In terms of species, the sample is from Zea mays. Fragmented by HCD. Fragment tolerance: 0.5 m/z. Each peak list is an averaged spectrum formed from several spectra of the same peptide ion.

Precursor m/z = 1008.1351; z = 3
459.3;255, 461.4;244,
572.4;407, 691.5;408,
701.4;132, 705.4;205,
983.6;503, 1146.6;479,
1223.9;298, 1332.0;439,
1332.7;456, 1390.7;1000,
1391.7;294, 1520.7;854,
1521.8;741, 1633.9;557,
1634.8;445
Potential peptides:
1) SC[Carbamidomethyl]ISEGAIIEDTLLMGADYYETEADKK | 0.90
Chemical formula: C129H204N30O49S2
Calculated mass: 3021.3835 Da
Explained intensity: 72%
Backbone bonds with an ion: 9 of 26
Order taken from the database: S1-I3, S4-E5, G6-A7, I8-L14, M15-G16, A17-D18, Y20-E21, T22-E23, A24-K27
Identified fragments: 461.4 (y4); 572.4 (y5-H2O); 691.5 (y6); 705.4 (b7); 983.6 (y8); 1146.6 (y9); 1223.9 (y22++); 1332.0 (y24++); 1332.7 (y11); 1520.7 (y13); 1521.8 (y13 13C); 1633.9 (y14 or b15)